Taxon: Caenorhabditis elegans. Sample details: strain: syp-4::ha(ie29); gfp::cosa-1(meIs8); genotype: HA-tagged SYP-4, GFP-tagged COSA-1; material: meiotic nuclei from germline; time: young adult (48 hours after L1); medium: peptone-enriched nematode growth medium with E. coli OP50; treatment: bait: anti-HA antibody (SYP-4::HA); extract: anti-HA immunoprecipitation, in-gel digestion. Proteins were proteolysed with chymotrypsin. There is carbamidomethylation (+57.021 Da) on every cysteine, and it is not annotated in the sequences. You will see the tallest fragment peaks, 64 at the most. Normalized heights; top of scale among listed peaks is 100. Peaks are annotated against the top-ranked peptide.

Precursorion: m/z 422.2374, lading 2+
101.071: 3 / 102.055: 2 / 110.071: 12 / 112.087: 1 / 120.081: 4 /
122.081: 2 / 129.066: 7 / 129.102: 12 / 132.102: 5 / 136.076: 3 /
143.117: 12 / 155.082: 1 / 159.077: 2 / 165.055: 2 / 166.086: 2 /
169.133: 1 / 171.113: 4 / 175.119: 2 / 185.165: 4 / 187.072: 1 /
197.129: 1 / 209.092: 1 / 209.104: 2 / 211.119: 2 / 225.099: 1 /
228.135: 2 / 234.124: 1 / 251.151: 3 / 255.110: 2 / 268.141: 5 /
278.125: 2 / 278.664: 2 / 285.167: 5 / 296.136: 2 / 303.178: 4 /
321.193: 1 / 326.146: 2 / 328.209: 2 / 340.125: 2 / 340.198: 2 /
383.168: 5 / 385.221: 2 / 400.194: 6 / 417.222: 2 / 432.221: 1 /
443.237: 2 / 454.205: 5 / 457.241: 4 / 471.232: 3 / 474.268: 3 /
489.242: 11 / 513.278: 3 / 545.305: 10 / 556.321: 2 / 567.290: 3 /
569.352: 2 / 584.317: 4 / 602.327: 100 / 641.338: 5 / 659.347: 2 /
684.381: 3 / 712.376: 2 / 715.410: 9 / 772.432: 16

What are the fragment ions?
132.10: y1 | 474.27: y4 | 545.31: y5 | 602.33: y6 | 715.41: y7 | 772.43: y8 | 129.07: b2 | 641.34: b7 | 712.38: b8 | 457.24: y4-NH3 | 584.32: y6-H2O | 101.07: a2 | 684.38: a8 | 143.12: int GL-CO | 159.08: int DA-CO | 171.11: int GL | 187.07: int DA | 228.14: int GLG | 285.17: int GAR | 400.19: int GARD | 112.09: immonium R-NH3

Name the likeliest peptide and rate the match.
1. AGLGARDAL (confidence 99%)